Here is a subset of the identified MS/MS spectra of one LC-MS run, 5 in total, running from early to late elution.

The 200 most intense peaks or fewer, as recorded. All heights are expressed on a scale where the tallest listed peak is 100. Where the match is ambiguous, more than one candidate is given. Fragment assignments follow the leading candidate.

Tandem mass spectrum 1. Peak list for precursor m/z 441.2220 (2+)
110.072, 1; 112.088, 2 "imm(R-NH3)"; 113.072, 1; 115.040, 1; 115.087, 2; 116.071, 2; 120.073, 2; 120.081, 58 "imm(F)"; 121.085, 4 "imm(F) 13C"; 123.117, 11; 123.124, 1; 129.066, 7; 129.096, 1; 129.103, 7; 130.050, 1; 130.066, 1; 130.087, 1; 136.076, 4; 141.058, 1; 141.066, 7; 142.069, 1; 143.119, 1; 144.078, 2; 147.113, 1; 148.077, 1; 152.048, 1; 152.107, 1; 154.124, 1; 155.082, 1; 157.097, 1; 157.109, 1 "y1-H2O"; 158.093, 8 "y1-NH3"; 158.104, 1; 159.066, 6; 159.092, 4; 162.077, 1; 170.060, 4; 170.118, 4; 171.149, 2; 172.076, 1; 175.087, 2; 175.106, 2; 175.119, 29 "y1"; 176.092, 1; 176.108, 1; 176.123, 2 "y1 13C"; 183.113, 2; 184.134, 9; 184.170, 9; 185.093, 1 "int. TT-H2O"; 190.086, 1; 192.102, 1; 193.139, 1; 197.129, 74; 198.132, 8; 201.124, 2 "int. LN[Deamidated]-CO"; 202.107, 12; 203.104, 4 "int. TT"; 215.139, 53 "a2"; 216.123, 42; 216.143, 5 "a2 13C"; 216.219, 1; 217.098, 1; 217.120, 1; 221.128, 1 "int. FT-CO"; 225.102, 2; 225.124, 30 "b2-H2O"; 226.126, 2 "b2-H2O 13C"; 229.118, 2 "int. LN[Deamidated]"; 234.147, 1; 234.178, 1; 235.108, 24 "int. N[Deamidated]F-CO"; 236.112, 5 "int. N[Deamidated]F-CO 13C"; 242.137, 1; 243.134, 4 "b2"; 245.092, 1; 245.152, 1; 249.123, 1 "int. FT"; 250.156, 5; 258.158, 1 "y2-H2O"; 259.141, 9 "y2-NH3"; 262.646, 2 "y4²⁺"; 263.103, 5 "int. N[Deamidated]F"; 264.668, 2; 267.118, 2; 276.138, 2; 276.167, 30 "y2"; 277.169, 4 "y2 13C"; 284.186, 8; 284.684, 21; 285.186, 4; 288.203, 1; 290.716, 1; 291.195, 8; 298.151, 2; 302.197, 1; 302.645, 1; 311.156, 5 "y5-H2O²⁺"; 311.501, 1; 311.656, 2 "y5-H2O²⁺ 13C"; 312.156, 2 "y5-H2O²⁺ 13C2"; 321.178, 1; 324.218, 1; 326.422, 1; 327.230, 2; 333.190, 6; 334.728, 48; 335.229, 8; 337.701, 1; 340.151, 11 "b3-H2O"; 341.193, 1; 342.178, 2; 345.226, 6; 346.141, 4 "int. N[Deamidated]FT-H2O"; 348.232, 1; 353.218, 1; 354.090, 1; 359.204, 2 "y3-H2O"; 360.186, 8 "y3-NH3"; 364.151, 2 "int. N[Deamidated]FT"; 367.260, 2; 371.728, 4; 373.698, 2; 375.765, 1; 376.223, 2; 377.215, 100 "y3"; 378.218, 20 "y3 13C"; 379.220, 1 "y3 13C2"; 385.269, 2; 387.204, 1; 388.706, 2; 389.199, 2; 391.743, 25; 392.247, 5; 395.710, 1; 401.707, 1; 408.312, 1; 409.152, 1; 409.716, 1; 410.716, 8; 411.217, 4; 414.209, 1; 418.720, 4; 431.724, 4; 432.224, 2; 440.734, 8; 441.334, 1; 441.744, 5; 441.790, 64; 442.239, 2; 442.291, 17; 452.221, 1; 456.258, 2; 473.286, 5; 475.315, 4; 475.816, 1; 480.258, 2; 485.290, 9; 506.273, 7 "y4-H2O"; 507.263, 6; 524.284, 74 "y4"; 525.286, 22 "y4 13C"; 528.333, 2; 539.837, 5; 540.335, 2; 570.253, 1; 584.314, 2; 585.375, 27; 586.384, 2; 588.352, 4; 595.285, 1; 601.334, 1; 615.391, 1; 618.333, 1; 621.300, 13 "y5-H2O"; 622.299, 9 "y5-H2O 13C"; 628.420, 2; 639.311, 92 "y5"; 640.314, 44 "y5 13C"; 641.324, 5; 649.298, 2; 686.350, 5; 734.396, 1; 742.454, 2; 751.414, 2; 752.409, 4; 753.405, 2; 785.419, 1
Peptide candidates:
1) ELN[Deamidated]FTTR, 99%
Modifications: deamidation on N3
Formula: C38H60N10O14

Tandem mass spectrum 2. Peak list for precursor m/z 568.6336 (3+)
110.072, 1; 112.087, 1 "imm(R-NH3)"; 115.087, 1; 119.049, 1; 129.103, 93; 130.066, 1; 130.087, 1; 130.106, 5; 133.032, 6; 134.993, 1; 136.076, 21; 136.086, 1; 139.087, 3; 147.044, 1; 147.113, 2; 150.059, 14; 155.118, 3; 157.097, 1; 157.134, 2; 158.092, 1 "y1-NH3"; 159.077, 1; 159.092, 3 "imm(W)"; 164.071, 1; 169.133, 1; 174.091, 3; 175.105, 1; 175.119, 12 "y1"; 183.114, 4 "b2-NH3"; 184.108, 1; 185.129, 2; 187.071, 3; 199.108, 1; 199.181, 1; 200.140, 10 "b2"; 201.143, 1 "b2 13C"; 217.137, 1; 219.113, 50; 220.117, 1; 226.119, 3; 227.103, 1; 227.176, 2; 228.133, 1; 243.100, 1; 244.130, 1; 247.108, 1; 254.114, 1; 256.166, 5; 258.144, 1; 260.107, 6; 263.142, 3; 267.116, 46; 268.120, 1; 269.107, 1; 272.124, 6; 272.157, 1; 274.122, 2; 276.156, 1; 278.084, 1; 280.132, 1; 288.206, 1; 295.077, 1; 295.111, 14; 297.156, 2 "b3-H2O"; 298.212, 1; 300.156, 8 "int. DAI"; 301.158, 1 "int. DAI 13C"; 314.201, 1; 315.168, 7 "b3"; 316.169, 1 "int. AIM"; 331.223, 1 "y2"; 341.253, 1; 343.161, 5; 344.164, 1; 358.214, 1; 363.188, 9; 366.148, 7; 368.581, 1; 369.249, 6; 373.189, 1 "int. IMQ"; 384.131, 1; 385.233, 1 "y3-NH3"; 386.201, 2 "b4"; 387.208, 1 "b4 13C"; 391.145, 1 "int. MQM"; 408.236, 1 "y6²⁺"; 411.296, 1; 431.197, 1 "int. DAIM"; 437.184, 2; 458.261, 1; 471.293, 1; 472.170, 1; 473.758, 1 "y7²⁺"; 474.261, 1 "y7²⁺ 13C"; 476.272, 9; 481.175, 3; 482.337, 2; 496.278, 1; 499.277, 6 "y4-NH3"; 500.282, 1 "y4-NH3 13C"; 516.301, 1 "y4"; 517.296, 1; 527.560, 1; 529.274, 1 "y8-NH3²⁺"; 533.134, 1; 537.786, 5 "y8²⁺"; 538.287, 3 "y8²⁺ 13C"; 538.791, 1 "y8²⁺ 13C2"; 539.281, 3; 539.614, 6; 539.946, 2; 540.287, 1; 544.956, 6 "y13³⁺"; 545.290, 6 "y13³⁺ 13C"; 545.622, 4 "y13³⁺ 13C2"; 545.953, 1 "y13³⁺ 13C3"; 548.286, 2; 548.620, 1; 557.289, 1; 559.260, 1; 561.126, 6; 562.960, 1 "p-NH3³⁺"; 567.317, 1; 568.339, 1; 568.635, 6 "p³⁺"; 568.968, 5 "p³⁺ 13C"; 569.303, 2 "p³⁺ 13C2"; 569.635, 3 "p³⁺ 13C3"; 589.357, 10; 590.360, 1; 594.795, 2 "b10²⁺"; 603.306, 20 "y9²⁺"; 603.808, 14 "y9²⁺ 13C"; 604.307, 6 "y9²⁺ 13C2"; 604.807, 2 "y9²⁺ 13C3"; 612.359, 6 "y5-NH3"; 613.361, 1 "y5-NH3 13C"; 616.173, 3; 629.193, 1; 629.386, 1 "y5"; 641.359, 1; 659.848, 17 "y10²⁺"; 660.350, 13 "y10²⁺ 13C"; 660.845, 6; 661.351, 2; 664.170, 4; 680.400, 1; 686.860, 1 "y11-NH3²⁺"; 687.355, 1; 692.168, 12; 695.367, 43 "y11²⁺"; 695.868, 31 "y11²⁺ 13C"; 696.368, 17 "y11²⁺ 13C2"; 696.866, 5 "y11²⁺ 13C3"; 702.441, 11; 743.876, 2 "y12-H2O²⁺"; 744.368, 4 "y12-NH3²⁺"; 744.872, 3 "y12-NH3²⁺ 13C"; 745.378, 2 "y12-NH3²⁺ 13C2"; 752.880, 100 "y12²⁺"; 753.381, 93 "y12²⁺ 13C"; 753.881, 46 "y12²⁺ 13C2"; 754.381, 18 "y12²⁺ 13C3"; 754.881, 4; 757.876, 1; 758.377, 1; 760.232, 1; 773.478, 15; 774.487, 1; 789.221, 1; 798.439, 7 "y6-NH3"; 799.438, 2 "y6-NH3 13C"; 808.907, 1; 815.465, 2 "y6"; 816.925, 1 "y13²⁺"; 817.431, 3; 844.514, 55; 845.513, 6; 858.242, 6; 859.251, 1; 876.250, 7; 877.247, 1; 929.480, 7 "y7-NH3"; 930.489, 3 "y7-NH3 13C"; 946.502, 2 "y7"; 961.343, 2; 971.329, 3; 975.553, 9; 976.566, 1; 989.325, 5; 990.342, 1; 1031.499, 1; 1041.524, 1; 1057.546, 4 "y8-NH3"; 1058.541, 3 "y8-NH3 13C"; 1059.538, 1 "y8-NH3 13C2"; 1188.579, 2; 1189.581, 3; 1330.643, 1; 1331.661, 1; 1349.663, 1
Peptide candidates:
1) AKDAIMQMWLNARR, 99%
Modifications: none
Formula: C73H122N24O19S2

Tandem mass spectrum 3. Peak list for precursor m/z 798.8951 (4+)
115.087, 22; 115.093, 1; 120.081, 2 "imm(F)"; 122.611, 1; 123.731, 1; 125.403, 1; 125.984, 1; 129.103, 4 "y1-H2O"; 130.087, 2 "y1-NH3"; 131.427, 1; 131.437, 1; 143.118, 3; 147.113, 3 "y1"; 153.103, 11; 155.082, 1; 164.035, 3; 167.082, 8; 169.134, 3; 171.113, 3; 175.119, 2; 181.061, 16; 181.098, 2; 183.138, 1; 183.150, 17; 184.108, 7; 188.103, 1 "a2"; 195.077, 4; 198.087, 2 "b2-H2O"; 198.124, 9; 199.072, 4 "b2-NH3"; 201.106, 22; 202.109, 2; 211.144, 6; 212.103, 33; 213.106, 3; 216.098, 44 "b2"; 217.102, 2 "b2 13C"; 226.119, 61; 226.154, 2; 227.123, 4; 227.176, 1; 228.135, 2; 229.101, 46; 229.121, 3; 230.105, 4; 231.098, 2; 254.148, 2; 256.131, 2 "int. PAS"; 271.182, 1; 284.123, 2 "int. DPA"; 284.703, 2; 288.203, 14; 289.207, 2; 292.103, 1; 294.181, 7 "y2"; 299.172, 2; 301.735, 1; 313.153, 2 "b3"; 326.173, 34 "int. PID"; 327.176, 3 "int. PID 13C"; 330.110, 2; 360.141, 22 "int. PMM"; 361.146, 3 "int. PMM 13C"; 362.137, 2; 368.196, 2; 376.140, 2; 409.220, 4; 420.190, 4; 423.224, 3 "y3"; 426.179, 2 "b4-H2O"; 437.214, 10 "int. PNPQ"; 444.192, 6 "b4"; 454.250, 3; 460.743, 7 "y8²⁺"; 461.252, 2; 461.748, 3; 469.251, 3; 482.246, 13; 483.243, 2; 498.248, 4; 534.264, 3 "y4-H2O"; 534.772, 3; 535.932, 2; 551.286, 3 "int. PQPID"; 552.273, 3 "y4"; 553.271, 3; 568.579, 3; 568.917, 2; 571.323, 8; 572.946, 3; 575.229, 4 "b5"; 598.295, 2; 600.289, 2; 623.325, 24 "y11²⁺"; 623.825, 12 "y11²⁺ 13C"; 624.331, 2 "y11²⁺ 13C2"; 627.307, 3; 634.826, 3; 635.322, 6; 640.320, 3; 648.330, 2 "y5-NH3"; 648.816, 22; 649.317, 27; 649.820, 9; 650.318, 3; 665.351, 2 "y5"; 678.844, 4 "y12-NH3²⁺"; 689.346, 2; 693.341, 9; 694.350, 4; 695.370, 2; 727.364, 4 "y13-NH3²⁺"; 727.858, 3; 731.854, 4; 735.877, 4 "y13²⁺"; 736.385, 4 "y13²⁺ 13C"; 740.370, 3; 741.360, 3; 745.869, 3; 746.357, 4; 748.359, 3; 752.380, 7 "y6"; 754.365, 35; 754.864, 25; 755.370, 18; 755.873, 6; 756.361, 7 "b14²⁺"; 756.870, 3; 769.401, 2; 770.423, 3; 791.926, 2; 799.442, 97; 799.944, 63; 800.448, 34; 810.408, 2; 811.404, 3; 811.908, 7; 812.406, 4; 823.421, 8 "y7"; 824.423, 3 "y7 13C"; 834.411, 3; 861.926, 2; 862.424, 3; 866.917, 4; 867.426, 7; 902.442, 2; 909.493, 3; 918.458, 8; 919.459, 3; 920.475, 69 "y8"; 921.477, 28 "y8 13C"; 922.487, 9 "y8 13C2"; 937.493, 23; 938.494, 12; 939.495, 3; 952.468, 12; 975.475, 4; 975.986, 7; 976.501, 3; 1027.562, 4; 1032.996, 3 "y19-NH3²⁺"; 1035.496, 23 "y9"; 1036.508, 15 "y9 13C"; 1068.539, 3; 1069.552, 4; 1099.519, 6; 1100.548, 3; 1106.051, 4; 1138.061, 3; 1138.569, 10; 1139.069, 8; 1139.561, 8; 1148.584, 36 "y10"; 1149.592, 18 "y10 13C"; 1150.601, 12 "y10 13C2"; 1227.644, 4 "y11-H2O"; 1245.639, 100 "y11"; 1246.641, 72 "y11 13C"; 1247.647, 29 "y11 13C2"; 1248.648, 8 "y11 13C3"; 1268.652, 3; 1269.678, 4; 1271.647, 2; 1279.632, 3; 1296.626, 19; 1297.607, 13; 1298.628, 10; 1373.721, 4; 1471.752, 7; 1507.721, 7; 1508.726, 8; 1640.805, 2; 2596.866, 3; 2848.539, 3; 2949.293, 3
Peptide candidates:
1) SQPMMPVSRPM[Oxidation]GPVPNPQPIDPASLEEFK, 90%
2) SQPMM[Oxidation]PVSRPMGPVPNPQPIDPASLEEFK, 5%
Modifications: oxidation on M11
Formula: C140H222N36O43S3

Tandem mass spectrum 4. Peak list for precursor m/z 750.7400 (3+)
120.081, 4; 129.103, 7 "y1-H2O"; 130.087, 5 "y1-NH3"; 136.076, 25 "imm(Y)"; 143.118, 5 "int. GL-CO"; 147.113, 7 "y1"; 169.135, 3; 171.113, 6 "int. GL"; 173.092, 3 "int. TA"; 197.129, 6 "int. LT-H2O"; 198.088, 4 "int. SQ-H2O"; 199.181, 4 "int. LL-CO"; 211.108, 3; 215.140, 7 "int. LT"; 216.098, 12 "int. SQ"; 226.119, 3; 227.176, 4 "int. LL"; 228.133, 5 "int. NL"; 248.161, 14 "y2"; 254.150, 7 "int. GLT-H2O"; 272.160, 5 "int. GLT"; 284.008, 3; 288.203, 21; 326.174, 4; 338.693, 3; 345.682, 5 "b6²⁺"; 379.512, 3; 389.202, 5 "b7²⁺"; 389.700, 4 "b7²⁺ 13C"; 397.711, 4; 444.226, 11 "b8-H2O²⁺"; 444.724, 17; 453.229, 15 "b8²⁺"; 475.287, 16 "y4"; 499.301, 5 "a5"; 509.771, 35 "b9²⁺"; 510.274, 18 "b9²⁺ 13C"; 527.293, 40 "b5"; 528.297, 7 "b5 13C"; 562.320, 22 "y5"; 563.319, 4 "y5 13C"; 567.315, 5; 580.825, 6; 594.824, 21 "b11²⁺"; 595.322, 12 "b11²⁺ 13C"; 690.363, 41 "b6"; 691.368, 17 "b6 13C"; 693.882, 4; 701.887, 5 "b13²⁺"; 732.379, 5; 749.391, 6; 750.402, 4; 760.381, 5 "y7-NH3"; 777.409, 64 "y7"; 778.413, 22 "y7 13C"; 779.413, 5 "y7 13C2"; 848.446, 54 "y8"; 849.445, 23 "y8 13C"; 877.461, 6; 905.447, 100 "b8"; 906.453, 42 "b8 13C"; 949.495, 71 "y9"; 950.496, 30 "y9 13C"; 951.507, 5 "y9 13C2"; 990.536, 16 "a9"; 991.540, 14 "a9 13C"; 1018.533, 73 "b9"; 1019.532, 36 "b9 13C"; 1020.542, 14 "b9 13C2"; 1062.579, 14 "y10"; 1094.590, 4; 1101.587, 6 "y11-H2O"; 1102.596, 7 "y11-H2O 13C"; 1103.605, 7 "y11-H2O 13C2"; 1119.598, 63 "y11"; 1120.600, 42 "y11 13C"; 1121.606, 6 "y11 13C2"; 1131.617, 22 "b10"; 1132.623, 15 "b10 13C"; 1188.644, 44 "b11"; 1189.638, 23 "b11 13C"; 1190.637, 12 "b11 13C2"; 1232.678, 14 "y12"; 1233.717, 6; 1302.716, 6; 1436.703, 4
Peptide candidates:
1) RAEGLYSQLLGLTASQSNLTK, 99%
Modifications: none
Formula: C97H164N28O33

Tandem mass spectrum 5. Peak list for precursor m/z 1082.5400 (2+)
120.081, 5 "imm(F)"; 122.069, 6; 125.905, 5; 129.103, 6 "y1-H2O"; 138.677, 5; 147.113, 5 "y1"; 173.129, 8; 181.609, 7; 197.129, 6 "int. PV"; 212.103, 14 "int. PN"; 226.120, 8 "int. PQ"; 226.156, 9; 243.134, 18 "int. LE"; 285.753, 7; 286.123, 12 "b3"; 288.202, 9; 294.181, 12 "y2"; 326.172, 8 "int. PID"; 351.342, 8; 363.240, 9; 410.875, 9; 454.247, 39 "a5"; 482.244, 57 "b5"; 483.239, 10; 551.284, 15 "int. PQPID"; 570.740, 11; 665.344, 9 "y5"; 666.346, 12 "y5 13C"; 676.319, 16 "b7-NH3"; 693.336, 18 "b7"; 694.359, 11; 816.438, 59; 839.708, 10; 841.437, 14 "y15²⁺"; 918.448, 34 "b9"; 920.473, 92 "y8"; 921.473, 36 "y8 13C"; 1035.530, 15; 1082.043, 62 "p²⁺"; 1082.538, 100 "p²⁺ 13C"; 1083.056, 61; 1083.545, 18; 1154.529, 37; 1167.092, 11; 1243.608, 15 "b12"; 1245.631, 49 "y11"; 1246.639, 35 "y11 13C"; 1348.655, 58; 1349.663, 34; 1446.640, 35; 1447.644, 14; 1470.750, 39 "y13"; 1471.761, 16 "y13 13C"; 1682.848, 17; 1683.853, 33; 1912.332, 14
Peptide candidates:
1) PMGPVPNPQPIDPASLEEFK via the M+1 peak, 90%
Modifications: none
Formula: C98H151N23O30S

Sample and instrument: The sample was obtained from Homo sapiens. Digestion enzyme: trypsin. The method of fragmentation was HCD.